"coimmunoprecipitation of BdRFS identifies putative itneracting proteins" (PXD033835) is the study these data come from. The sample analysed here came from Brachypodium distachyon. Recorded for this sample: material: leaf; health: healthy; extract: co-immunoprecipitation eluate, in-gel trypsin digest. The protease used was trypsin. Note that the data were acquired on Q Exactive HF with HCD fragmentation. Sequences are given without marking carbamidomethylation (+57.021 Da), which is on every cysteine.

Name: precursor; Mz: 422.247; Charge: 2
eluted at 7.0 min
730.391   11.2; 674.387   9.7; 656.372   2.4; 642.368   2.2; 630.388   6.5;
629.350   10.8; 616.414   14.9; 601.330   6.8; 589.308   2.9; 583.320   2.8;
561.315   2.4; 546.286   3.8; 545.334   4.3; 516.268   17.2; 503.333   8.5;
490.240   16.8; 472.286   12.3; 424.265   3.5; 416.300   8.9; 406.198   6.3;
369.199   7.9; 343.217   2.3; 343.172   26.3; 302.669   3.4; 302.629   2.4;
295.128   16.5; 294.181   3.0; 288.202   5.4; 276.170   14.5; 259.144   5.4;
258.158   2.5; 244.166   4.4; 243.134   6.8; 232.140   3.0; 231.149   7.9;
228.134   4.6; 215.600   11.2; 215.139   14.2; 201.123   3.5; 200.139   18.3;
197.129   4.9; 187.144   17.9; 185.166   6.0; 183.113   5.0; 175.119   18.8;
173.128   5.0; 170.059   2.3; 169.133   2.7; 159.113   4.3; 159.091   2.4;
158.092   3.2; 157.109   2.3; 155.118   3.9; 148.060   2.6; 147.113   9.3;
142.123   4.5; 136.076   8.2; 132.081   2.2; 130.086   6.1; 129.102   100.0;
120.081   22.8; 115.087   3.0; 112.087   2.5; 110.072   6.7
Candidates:
1) LTIFHGR - 0.99
Modifications: none; Chemical formula: C39H62N12O9; Theoretical neutral mass: 842.4763 Da; Cleavages seen: 5 of 6; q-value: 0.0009; Residues whose order the peaks leave open: L1-T2
Identified fragments:
730.391   11.2 = none; 674.387   9.7 = none; 656.372   2.4 = none; 642.368   2.2 = none; 630.388   6.5 = none;
629.350   10.8 = y5; 616.414   14.9 = none; 601.330   6.8 = none; 589.308   2.9 = none; 583.320   2.8 = none;
561.315   2.4 = none; 546.286   3.8 = none; 545.334   4.3 = none; 516.268   17.2 = y4; 503.333   8.5 = none;
490.240   16.8 = none; 472.286   12.3 = none; 424.265   3.5 = none; 416.300   8.9 = none; 406.198   6.3 = none;
369.199   7.9 = y3; 343.217   2.3 = none; 343.172   26.3 = none; 302.669   3.4 = none; 302.629   2.4 = none;
295.128   16.5 = none; 294.181   3.0 = none; 288.202   5.4 = none; 276.170   14.5 = none; 259.144   5.4 = none;
258.158   2.5 = none; 244.166   4.4 = none; 243.134   6.8 = none; 232.140   3.0 = y2; 231.149   7.9 = none;
228.134   4.6 = none; 215.600   11.2 = none; 215.139   14.2 = b2; 201.123   3.5 = none; 200.139   18.3 = none;
197.129   4.9 = b2-18; 187.144   17.9 = a2; 185.166   6.0 = none; 183.113   5.0 = none; 175.119   18.8 = y1;
173.128   5.0 = none; 170.059   2.3 = none; 169.133   2.7 = none; 159.113   4.3 = none; 159.091   2.4 = none;
158.092   3.2 = y1-17; 157.109   2.3 = y1-18; 155.118   3.9 = none; 148.060   2.6 = none; 147.113   9.3 = none;
142.123   4.5 = none; 136.076   8.2 = none; 132.081   2.2 = none; 130.086   6.1 = none; 129.102   100.0 = none;
120.081   22.8 = Imm-F; 115.087   3.0 = none; 112.087   2.5 = Imm-R-17; 110.072   6.7 = Imm-H